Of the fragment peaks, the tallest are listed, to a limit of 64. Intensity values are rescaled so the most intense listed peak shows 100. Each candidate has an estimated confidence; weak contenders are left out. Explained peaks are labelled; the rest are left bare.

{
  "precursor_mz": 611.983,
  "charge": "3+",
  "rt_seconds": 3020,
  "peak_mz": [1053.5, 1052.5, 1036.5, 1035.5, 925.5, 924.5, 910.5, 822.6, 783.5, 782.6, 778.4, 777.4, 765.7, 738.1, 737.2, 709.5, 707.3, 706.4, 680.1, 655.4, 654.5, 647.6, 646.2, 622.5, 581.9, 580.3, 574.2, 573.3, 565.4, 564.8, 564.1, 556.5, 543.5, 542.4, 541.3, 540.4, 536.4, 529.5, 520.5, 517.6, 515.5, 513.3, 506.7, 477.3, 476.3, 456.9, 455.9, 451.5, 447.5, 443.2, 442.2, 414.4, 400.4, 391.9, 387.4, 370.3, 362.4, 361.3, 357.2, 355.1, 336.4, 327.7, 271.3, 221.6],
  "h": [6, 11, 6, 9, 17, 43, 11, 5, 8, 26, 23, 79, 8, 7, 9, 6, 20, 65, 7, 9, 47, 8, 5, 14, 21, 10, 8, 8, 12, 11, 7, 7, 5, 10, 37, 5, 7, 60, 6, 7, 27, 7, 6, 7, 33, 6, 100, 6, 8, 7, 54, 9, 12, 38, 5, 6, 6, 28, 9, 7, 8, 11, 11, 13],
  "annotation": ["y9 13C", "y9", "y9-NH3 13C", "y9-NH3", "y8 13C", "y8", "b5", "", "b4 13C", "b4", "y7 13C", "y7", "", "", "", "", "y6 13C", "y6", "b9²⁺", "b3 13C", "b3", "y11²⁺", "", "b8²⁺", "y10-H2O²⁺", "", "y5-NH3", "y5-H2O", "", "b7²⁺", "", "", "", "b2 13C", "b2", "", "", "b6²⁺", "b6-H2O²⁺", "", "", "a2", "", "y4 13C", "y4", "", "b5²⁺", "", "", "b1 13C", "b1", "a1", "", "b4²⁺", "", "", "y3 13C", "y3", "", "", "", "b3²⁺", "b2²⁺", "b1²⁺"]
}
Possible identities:
* [iTRAQ8plex]-HVLQQFADN[Deamidated]DVSR | almost certain
Modifications: an iTRAQ 8-plex tag on the N-terminus and deamidation on N9 | Theoretical neutral mass: 1832.9324 Da | Intensity explained: 82% | Bond coverage: 10 of 12 | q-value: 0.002 | Order not shown by the fragments: V11-R13

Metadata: The sample was taken from Rattus rattus. Sample details: material: INS-1E insulinoma cells; strain: INS-1E. Digestion enzyme: trypsin. Fragmentation was carried out by CID, with LTQ Orbitrap Velos as the instrument. Fragment masses are of low resolution, good to about 0.5 m/z.